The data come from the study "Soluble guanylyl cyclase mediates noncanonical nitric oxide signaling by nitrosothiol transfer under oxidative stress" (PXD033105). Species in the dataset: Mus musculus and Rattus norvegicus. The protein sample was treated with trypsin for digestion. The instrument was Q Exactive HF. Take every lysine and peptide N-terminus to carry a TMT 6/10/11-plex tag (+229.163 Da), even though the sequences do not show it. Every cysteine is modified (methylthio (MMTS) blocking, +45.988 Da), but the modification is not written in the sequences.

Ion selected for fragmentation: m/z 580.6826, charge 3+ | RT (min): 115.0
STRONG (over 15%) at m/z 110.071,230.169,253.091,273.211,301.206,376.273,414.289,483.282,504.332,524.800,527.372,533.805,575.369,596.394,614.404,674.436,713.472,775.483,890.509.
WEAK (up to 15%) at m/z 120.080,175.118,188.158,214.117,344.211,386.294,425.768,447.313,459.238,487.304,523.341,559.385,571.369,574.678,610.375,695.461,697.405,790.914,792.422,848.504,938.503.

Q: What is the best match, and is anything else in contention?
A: ALLSVHDTVAQK (prob. 99%)

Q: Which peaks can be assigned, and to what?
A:
- immonium H, 110.071
- whole tag, 230.169
- int HD, 253.091
- a1, 273.211
- b1, 301.206
- y1, 376.273
- a2, 386.294
- b2, 414.289
- b6++, 425.768
- b7++, 483.282
- y2-NH3, 487.304
- y2, 504.332
- b8-H2O++, 524.800
- b3, 527.372
- b8++, 533.805
- parent-H2O+++, 574.678
- y3, 575.369
- b4-H2O, 596.394
- b4, 614.404
- y4, 674.436
- b5-H2O, 695.461
- b5, 713.472
- y5, 775.483
- y6, 890.509

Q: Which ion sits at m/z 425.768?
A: Peak at m/z 425.768, assigned b6++: the first 6 residues (ALLSVH), charge 2+.

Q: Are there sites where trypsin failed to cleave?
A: None.